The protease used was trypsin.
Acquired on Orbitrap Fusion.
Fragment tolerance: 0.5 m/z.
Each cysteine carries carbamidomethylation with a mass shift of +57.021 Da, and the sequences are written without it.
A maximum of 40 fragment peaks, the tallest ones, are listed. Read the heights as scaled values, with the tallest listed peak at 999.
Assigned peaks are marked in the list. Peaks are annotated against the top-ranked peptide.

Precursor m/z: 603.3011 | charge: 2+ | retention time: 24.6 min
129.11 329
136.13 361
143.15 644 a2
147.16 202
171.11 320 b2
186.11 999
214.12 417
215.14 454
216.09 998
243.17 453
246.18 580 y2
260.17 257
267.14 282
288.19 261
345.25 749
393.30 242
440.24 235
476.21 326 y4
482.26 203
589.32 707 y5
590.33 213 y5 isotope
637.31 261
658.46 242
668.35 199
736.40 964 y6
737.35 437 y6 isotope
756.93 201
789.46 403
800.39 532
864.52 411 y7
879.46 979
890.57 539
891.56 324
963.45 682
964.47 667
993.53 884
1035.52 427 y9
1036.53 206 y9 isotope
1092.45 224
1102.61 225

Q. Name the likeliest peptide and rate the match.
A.
1. GLGNQFLDDAR, probability 99%

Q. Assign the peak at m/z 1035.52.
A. The peak at m/z 1035.52 is y9: the last 9 residues (GNQFLDDAR), charge 1+.